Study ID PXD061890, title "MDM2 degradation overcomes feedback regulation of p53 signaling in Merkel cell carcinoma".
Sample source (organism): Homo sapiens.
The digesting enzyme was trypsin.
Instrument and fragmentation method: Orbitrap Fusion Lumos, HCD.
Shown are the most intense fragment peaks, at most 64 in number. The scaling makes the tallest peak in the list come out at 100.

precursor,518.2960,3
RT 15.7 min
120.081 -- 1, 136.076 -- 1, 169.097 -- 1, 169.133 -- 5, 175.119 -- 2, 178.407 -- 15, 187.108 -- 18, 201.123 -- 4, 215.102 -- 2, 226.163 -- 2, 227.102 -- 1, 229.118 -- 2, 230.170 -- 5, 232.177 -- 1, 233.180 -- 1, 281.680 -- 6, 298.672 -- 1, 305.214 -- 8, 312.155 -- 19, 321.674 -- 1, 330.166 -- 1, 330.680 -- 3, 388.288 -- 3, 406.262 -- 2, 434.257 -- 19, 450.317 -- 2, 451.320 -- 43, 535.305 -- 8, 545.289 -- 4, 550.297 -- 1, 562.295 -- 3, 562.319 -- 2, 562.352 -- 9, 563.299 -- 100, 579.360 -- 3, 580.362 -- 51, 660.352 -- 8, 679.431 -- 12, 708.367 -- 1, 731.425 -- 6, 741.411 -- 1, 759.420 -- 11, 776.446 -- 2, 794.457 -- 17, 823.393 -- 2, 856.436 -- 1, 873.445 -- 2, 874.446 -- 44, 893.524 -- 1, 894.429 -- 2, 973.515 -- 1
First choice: [TMTpro]-EEPVDVEK[TMTpro] [confident, 99%]
Molecular formula: C56[13C]14H115N11[15N]4O23
Theoretical neutral mass: 1551.8641 Da
Mass error: +1.3 ppm
Intensity explained: 87%
Backbone bonds with an ion: 7 of 7
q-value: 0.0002
Measured neutral mass: 1551.866 Da
Order not fixed by the main ion series: none
Annotation: [(451.320, "y1"), (226.163, "y1++"), (580.362, "y2"), (679.431, "y3"), (794.457, "y4"), (893.524, "y5"), (434.257, "b1"), (563.299, "b2"), (660.352, "b3"), (759.420, "b4"), (874.446, "b5"), (973.515, "b6"), (562.352, "y2-H2O"), (281.680, "y2-H2O++"), (776.446, "y4-H2O"), (545.289, "b2-H2O"), (741.411, "b4-H2O"), (856.436, "b5-H2O"), (406.262, "a1"), (535.305, "a2"), (731.425, "a4"), (187.108, "internal VD-CO"), (201.123, "internal VE-CO"), (215.102, "internal VD"), (227.102, "internal EP"), (229.118, "internal VE"), (312.155, "internal PVD"), (305.214, "tag ion")]